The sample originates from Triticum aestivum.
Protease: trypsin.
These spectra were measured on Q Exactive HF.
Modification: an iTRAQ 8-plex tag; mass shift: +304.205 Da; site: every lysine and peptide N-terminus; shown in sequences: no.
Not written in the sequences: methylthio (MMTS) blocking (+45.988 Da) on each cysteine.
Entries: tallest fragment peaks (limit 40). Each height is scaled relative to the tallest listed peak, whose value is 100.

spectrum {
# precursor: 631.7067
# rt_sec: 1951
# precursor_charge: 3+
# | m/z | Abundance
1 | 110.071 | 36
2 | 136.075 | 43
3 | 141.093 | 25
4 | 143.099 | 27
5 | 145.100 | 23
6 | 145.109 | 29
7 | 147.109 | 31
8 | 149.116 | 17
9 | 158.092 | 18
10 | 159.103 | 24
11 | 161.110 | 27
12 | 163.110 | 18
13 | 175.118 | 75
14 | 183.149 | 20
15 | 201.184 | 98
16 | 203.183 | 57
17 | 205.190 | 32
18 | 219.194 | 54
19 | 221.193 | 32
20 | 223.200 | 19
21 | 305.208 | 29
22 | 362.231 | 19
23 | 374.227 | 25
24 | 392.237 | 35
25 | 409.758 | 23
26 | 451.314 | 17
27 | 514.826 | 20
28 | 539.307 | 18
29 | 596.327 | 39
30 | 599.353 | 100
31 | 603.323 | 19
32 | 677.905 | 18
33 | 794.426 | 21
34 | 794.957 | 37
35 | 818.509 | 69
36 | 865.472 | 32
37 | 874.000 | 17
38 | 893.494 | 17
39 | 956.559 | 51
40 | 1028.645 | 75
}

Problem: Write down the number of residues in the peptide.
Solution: 12 amino acid residues.

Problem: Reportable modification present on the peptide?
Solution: No modification to report.

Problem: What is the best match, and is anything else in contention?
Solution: SFGPTAPIPNKR
Match confidence: 99%
Competing matches: -

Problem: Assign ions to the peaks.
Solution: y1 = 175.118; y6 = 1028.645; y4 = 818.509; b3 = 596.327; b1 = 392.237; b6 = 865.472; intact tag = 305.208; y4²⁺ = 409.758; b5 = 794.426; y6²⁺ = 514.826; y10²⁺ = 677.905; y1-NH3 = 158.092; b2 = 539.307